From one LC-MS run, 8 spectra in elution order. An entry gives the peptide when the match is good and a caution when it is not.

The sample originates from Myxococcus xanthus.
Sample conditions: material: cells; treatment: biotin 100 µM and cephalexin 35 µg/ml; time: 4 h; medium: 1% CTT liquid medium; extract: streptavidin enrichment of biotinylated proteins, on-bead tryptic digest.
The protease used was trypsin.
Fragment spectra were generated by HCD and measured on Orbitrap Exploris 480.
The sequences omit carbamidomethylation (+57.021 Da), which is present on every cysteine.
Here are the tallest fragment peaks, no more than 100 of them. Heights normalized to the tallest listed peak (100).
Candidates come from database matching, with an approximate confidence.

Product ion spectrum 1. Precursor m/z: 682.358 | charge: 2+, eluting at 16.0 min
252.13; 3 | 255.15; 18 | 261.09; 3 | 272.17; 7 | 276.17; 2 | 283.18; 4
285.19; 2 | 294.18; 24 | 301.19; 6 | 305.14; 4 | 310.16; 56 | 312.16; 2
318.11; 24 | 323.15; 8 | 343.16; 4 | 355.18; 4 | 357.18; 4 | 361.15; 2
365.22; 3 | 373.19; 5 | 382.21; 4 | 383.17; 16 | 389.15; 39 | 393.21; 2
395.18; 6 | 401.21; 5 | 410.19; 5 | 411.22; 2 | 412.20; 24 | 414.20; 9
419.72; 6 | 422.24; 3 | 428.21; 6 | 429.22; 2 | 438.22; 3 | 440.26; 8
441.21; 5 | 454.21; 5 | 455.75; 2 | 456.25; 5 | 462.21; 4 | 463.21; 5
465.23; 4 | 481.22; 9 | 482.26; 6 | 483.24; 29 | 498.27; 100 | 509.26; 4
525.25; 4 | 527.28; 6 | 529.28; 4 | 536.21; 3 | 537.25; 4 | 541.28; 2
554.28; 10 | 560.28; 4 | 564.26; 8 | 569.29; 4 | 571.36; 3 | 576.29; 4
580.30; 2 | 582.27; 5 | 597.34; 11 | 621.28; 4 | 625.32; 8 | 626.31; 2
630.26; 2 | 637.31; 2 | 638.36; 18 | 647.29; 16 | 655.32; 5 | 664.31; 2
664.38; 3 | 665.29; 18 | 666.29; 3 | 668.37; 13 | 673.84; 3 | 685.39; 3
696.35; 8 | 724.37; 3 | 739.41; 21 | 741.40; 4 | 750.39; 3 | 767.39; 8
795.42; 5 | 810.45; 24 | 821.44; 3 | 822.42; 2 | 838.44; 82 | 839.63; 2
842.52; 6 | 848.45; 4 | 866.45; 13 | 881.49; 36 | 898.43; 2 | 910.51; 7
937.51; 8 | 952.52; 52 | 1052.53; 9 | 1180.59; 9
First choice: GK[Biotin]AAAAAVPPER (likely)
What each peak is:
* 401.21 = y3
* 498.27 = y4
* 597.34 = y5
* 668.37 = y6
* 739.41 = y7
* 810.45 = y8
* 881.49 = y9
* 952.52 = y10
* 412.20 = b2
* 483.24 = b3
* 554.28 = b4
* 625.32 = b5
* 696.35 = b6
* 767.39 = b7
* 866.45 = b8
* 482.26 = b9(2+)
* 395.18 = b2-NH3
* 465.23 = b3-H2O
* 537.25 = b4-NH3
* 848.45 = b8-H2O
* 294.18 = VPP internal
* 365.22 = AVPP internal

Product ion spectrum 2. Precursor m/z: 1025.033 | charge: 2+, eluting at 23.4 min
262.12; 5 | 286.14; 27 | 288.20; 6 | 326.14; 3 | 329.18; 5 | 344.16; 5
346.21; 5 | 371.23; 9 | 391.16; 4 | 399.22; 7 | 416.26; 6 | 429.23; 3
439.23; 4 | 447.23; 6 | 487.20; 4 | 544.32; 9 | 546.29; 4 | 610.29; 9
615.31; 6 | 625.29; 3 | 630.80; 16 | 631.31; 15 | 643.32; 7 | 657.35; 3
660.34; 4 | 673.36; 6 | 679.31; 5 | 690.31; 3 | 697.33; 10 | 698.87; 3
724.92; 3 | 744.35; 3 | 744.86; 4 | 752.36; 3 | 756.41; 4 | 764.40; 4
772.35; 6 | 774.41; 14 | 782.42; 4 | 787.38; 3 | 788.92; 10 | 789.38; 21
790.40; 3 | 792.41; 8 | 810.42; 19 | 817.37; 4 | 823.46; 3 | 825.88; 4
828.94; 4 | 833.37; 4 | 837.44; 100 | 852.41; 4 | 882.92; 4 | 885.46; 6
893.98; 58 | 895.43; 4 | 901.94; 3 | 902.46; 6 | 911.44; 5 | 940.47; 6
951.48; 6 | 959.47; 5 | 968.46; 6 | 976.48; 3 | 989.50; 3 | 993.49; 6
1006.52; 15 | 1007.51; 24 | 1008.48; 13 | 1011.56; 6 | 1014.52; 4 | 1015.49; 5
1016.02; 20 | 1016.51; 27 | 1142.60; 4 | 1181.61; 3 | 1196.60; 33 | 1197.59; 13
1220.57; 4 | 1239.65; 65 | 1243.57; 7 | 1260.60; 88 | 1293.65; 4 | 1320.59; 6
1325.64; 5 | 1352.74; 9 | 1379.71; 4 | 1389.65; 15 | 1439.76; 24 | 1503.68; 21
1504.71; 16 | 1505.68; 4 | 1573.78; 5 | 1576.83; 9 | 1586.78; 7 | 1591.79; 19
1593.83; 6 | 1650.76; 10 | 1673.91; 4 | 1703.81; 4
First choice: FDIPHSLPKEEVK[Biotin]QR (very likely)
Chemical formula: C92H145N25O26S | Explained intensity: 39% | Bonds covered: 12 of 14 | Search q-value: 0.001
What each peak is:
* 657.35 = y3
* 756.41 = y4
* 885.46 = y5
* 1014.52 = y6
* 1142.60 = y7
* 1239.65 = y8
* 1352.74 = y9
* 1439.76 = y10
* 1576.83 = y11
* 788.92 = y11(2+)
* 837.44 = y12(2+)
* 893.98 = y13(2+)
* 951.48 = y14(2+)
* 610.29 = b5
* 697.33 = b6
* 810.42 = b7
* 1293.65 = b11
* 828.94 = y12-NH3(2+)
* 679.31 = b6-H2O
* 792.41 = b7-H2O
* 782.42 = a7
* 1016.02 = precursor-H2O(2+)
* 1016.51 = precursor-NH3(2+)

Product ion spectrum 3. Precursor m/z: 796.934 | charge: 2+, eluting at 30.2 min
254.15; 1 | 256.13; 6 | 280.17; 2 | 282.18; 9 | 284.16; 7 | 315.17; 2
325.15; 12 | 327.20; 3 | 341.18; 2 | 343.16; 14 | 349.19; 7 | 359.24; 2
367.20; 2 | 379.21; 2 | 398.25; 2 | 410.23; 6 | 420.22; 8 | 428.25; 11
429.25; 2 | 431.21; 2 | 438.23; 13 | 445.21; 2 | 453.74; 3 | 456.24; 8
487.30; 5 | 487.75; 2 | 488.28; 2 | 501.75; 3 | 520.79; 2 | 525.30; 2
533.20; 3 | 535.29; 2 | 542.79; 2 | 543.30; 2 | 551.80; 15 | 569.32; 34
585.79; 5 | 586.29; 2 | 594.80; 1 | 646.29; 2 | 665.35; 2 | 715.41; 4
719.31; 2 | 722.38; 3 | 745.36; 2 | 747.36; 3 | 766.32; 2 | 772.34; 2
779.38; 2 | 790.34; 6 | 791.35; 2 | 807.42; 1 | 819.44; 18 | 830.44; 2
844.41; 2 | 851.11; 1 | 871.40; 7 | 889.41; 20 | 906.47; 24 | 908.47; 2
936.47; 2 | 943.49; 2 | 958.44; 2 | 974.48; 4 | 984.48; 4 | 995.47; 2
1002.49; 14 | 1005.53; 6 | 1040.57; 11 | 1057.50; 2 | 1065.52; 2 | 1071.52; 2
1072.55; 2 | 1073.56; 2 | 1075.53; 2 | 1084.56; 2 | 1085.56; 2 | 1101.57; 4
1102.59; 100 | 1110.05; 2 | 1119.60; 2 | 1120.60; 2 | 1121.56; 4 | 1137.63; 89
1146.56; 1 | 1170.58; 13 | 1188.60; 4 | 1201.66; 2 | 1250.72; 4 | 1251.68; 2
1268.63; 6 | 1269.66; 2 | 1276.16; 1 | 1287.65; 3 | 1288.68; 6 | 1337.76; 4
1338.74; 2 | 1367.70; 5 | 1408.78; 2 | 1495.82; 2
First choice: PSASLPPLDLDALQR (near certain)
Chemical formula: C70H117N19O23 | Explained intensity: 35% | Bonds covered: 9 of 14 | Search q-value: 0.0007 | Organism: Myxococcus xanthus
What each peak is:
* 487.30 = y4
* 715.41 = y6
* 830.44 = y7
* 1040.57 = y9
* 520.79 = y9(2+)
* 1137.63 = y10
* 569.32 = y10(2+)
* 1250.72 = y11
* 1408.78 = y13
* 1495.82 = y14
* 256.13 = b3
* 343.16 = b4
* 456.24 = b5
* 398.25 = y3-H2O
* 1120.60 = y10-NH3
* 325.15 = b4-H2O
* 438.23 = b5-H2O
* 535.29 = b6-H2O
* 315.17 = a4
* 428.25 = a5

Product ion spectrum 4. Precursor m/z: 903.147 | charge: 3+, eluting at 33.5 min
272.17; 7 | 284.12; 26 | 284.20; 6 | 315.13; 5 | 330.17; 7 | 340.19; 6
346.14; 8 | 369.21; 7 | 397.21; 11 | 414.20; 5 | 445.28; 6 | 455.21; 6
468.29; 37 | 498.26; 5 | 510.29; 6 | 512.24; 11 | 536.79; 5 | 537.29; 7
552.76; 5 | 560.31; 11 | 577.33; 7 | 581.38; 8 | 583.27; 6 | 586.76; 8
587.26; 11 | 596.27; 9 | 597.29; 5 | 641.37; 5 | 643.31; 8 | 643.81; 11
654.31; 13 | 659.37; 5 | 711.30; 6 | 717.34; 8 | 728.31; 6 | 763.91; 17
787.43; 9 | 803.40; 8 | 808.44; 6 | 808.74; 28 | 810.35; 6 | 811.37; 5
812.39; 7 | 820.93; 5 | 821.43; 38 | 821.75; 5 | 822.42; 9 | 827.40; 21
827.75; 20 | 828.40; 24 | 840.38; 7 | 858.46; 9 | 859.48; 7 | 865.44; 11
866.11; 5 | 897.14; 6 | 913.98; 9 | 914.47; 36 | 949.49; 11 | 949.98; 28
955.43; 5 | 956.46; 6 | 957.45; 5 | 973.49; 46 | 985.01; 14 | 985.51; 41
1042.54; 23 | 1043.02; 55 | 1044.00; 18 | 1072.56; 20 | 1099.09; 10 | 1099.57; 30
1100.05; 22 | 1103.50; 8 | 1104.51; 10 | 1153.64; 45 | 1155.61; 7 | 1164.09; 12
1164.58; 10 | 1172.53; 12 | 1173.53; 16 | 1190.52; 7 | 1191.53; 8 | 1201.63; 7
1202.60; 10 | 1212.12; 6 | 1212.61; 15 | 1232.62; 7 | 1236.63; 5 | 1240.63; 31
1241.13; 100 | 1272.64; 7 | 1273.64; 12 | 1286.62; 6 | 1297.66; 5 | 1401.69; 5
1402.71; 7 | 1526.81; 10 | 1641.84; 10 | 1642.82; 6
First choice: IIGPELDAAWN[Deamidated]GGMKPTCTLIPVPR (very likely)
Chemical formula: C121H195N31O35S2 | Explained intensity: 49% | Bonds covered: 16 of 24 | Organism: Myxococcus xanthus
What each peak is:
* 272.17 = y2
* 468.29 = y4
* 581.38 = y5
* 1153.64 = y10
* 577.33 = y10(2+)
* 641.37 = y11(2+)
* 1526.81 = y14
* 763.91 = y14(2+)
* 1641.84 = y15
* 821.43 = y15(2+)
* 914.47 = y16(2+)
* 949.98 = y17(2+)
* 985.51 = y18(2+)
* 1043.02 = y19(2+)
* 1099.57 = y20(2+)
* 1164.09 = y21(2+)
* 1212.61 = y22(2+)
* 808.74 = y22(3+)
* 1241.13 = y23(2+)
* 827.75 = y23(3+)
* 1297.66 = y24(2+)
* 865.44 = y24(3+)
* 284.20 = b3
* 510.29 = b5
* 1232.62 = y23-NH3(2+)
* 1164.58 = b11-NH3
* 897.14 = precursor-H2O(3+)
* 284.12 = GPE internal
* 340.19 = PEL internal
* 455.21 = PELD internal
* 597.29 = PELDAA internal

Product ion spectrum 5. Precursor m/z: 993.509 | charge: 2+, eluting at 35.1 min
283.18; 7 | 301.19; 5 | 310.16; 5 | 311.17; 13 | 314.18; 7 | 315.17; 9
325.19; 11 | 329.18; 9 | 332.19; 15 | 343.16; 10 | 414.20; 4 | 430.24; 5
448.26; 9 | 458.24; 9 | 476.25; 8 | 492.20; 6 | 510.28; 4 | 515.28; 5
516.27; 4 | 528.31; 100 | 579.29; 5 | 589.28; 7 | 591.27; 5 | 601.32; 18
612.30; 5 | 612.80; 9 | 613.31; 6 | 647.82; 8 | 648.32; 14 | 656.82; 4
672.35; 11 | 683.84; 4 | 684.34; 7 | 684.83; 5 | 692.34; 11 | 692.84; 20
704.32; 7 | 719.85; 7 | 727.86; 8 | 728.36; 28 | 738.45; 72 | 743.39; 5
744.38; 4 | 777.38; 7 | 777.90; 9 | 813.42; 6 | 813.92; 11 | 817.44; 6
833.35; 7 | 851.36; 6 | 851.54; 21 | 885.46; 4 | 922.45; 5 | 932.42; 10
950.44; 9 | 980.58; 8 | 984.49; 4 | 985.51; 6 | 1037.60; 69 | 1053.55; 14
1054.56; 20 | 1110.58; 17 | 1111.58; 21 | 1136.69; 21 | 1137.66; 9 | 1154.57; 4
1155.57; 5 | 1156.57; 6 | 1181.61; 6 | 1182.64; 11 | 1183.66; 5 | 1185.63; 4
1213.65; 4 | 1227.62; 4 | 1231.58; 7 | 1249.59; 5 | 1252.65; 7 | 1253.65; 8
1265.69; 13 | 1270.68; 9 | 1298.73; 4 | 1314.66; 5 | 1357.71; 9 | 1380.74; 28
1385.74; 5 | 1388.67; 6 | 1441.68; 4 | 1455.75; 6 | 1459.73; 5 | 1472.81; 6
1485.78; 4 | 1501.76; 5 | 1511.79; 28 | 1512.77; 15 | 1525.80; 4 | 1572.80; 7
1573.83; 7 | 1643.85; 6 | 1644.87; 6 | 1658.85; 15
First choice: DQVASQSGPWLLLVDSDR (likely)
What each peak is:
* 492.20 = y4
* 591.27 = y5
* 817.44 = y7
* 1213.65 = y10
* 1270.68 = y11
* 1357.71 = y12
* 1485.78 = y13
* 743.39 = y13(2+)
* 1572.80 = y14
* 1643.85 = y15
* 343.16 = b3
* 414.20 = b4
* 1252.65 = y11-H2O
* 1253.65 = y11-NH3
* 777.90 = y14-H2O(2+)
* 813.42 = y15-H2O(2+)
* 813.92 = y15-NH3(2+)
* 315.17 = a3
* 984.49 = precursor-H2O(2+)

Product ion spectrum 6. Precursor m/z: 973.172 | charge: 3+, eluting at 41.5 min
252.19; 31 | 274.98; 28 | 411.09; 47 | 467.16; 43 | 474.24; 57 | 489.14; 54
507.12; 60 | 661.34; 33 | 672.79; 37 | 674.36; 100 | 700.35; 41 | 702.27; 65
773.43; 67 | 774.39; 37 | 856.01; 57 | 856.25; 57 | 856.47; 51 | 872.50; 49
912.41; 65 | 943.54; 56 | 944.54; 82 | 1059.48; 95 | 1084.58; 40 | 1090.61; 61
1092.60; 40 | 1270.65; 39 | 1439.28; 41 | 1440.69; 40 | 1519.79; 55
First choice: KQGISAGDVDLWEINEAFAVVSIANNR picked at isotope +1 (very likely)
Chemical formula: C128H202N36O42 | Explained intensity: 39% | Bonds covered: 9 of 26 | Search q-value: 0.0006
What each peak is:
* 474.24 = y4
* 674.36 = y6
* 773.43 = y7
* 872.50 = y8
* 943.54 = y9
* 1090.61 = y10
* 1084.58 = b11
* 1270.65 = b12
* 700.35 = b13(2+)
* 944.54 = y9 iso1

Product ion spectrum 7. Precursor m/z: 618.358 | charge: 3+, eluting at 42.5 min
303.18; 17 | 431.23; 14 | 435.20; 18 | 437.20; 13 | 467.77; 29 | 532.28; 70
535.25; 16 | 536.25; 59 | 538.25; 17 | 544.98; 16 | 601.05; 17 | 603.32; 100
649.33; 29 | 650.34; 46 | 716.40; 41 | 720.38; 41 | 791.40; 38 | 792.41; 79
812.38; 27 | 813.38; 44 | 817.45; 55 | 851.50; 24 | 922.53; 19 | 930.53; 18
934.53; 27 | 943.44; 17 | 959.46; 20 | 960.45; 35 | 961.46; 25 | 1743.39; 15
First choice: LAPVLADLELTLATQAGR picked at isotope +1 (very likely)
Chemical formula: C82H142N22O26 | Explained intensity: 34% | Bonds covered: 7 of 17 | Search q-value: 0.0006 | Organism: Myxococcus xanthus
What each peak is:
* 303.18 = y3
* 431.23 = y4
* 532.28 = y5
* 603.32 = y6
* 716.40 = y7
* 817.45 = y8
* 930.53 = y9
* 922.53 = b9

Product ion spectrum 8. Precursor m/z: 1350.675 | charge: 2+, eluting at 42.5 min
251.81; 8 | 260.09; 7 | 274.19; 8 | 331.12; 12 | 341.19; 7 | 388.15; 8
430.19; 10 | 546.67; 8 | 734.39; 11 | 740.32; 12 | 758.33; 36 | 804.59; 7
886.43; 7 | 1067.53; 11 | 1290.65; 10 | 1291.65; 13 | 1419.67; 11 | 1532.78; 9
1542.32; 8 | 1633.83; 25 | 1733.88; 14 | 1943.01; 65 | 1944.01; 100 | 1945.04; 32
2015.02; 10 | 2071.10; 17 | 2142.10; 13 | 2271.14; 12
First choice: SGDAVEAGAPLVTLEAMK[Biotin]METVVR (very likely)
Chemical formula: C115H194N30O38S3 | Explained intensity: 78% | Bonds covered: 12 of 23 | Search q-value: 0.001 | Organism: Myxococcus xanthus
What each peak is:
* 274.19 = y2
* 734.39 = y6
* 1290.65 = y9
* 1419.67 = y10
* 1532.78 = y11
* 1633.83 = y12
* 1943.01 = y15
* 2071.10 = y17
* 2142.10 = y18
* 2271.14 = y19
* 260.09 = b3
* 331.12 = b4
* 430.19 = b5
* 758.33 = b9
* 1067.53 = b12
* 740.32 = b9-H2O
* 1291.65 = y9 iso1
* 1944.01 = y15 iso1